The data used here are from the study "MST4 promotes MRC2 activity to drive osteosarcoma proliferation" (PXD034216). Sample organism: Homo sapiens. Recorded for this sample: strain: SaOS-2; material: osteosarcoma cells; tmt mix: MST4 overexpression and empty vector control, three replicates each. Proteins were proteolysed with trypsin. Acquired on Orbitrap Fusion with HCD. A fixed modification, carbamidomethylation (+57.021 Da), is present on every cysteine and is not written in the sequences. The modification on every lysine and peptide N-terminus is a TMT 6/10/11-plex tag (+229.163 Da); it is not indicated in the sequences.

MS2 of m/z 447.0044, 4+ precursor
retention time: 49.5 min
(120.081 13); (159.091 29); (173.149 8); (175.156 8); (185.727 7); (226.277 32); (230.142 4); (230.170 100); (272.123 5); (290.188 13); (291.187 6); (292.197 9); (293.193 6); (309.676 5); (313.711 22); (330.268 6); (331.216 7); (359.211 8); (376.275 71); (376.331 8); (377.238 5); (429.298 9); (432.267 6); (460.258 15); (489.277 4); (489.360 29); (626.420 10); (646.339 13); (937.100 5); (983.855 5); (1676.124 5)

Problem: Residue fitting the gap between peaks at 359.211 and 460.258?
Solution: Peak-to-peak difference 101.047; matches threonine (T), residue mass 101.048.

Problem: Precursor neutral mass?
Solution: 1783.988 Da [(m/z − 1.00728) × 4].

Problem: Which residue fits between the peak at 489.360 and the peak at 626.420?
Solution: A gap of 137.060 fits histidine (H), residue mass 137.059.

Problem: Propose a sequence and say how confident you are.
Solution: {"ETWEEAALHLK": 0.99}

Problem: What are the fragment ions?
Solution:
159.091 Imm-W
230.170 whole tag
272.123 internal-EAA
313.711 y3++
331.216 a1
359.211 b1
376.275 y1
432.267 a2
460.258 b2
489.360 y2
626.420 y3
646.339 b3